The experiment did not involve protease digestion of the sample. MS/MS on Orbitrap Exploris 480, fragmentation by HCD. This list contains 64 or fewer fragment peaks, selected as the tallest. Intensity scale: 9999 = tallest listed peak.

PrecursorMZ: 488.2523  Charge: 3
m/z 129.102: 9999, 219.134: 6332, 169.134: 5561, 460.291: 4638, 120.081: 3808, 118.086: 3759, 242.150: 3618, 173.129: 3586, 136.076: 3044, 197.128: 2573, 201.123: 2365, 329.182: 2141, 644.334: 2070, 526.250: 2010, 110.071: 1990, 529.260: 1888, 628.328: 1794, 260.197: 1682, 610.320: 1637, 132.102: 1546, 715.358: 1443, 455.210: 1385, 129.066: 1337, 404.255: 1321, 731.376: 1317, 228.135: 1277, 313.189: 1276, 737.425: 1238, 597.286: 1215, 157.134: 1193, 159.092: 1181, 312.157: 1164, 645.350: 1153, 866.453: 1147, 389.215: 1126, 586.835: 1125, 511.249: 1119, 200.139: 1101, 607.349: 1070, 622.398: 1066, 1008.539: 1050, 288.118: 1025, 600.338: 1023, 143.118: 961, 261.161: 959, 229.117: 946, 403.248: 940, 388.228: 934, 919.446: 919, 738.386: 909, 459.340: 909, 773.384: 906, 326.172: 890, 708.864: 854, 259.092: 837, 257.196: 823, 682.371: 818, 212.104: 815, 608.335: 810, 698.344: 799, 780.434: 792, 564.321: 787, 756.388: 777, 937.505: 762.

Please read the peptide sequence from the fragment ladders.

For precursor m/z 488.2523 and charge 3+: neutral mass 1461.735 Da.

y ladder, read from the C-terminal end, beginning with water plus a proton (19.018):
y1 132.102: +113.084 = L/I
y2 260.197: +128.095 = K
y? 622.398: +362.201 = an open gap
y? 737.425: +115.027 = D
y? 866.453: +129.028 = E
y? 937.505: +71.052 = A
y? 1008.539: +71.034 = A
Difference between MH+ and the last y ion: 454.20 = an open gap

From a start of one proton (1.007), the b ions read from the N-terminal end:
b2 197.128: +196.121 = a mass that would fit P + V
b3 326.172: +129.044 = E
b4 455.210: +129.038 = E
b5 526.250: +71.040 = A
b6 597.286: +71.036 = A

So far the sequence reads <196.121>EEAAED<362.201>KL, with masses in place of the unread parts. I and L are not distinguished.

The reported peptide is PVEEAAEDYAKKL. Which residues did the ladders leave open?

196.121 = PV (calculated 196.121)
362.201 = YAK (calculated 362.195)
Calculated mass 1461.735 Da; observed 1461.735 Da.

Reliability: 99%
Fragment ions:
y1	132.102
y2	260.197
y5	622.398
y6	737.425
y7	866.453
y8	937.505
y9	1008.539
b2	197.128
b3	326.172
b4	455.210
b5	526.250
b6	597.286
a2	169.134
imm(Y)	136.076